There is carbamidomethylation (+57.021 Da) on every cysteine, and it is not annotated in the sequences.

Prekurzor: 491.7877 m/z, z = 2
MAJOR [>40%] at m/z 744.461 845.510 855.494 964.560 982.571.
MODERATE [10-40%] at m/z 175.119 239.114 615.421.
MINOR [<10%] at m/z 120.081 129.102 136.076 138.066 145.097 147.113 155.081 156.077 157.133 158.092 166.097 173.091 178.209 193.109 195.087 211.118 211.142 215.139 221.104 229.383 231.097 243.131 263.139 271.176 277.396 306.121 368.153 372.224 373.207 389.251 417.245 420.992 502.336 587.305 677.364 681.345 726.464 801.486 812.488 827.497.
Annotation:
ion	m/z
y1-NH3	158.092
y1	175.119
a2	211.118
int(LT)	215.139
b2-H2O	221.104
int(TE)	231.097
b2	239.114
y2-NH3	271.176
b3	368.153
y3-NH3	372.224
y3	389.251
y4	502.336
y5	615.421
b6-H2O	677.364
y6	744.461
y7-H2O	827.497
y7	845.510
precursor	982.571
ID: HTEILTLR - near certain
PTMs: none
Molecular formula: C43H75N13O13
Calculated monoisotopic mass: 981.5607 Da
Bonds covered: 6 of 7
Protein's organism: Trichoplusia ni
Order taken from the database: T6-L7

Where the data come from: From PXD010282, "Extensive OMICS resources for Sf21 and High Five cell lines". The study's record names Spodoptera frugiperda and Trichoplusia ni. Sample conditions: strain: High Five; material: cells; extract: tryptic peptides, high pH reversed-phase prefractionated; method: MaxQuant Andromeda peak list, HCD FTMS. The protease here was trypsin. Fragment peaks have been charge-reduced to 1+ wherever their charge could be determined.